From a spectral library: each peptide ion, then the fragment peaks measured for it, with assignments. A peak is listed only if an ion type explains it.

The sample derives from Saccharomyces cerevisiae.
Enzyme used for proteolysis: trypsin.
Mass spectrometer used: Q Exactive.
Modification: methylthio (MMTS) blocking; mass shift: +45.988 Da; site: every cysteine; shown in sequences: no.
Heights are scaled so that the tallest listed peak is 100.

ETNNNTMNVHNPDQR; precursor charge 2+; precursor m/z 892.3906
175.118	14	y1
229.091	4	int NN
285.168	3	y2-H2O
303.177	100	y2
327.130	3	b3-H2O
515.257	60	y4
612.268	3	y5-NH3
629.299	37	y5
656.261	5	b6-H2O
766.355	42	y6
777.339	3	y13 2+
865.429	16	y7
883.880	9	precursor-NH3 2+
962.444	4	y8-NH3
979.468	29	y8
1110.497	19	y9
1155.483	11	b10
1211.557	14	y10
1251.506	6	b11-H2O
1269.535	12	b11
1325.601	11	y11
1481.596	10	b13
Estimated confidence: near certain

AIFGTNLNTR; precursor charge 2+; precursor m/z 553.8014
86.097	59	L/I immonium
120.081	69	F immonium
157.133	100	a2
158.092	2	y1-NH3
175.118	9	y1
177.103	3	int FG-CO
185.128	29	b2
205.096	9	int FG
216.097	2	int TN
276.166	5	y2
306.145	2	int FGT
342.176	2	int NLN
350.689	2	y6-H2O 2+
379.200	7	y7-H2O 2+
390.209	15	y3
452.733	9	y8-H2O 2+
503.293	17	y4
617.338	22	y5
718.386	21	y6
757.396	9	y7-H2O
758.381	2	y7-NH3
775.403	64	y7
904.457	9	y8-H2O
922.471	87	y8
Estimated confidence: near certain

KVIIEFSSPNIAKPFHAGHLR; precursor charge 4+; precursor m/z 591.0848
175.118	19	y1
199.180	30	int II-CO
200.139	16	int AK
211.142	5	b2-NH3
212.102	43	int PN
215.138	16	int IE-CO
227.174	8	int II
228.132	5	int NI
243.133	7	int IE
325.185	21	int PNI
341.255	6	b3
345.696	7	y6 2+
356.216	5	int IIE
390.201	6	int IEF
454.336	9	b4
467.753	19	y8 2+
482.283	23	y4
553.318	32	y5
567.317	7	y10 2+
567.822	9	y10 2+ M+1
583.382	19	b5
623.858	7	y11 2+
680.881	17	y12 2+
690.380	10	y6
720.907	6	y13-NH3 2+
729.410	29	y13 2+
799.472	6	b7-H2O
816.429	6	y15 2+
886.498	6	b8-H2O
934.496	100	y8
1062.601	8	y9
1115.604	10	b10
1133.634	18	y10
Estimated confidence: near certain

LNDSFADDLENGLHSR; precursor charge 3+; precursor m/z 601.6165
175.118	88	y1
200.138	28	a2
211.107	62	b2-NH3
228.133	100	b2
262.150	22	y2
302.096	24	int ADD
357.175	75	int LEN
399.206	65	y3
569.320	47	y5
683.358	76	y6
812.392	94	y7
925.479	33	y8
1040.505	53	y9
1155.534	77	y10
1226.575	54	y11
Estimated confidence: near certain

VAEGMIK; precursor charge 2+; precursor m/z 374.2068
72.081	12	V immonium
84.045	5	E-H2O immonium
84.081	16	K-NH3 immonium
86.097	100	L/I immonium
101.107	1	K immonium
102.055	4	E immonium
104.053	1	M immonium
129.102	17	y1-H2O
130.086	9	y1-NH3
143.117	1	a2
147.112	18	y1
260.196	7	y2
324.674	4	y6 2+
357.175	2	b4
391.235	2	y3
Estimated confidence: very likely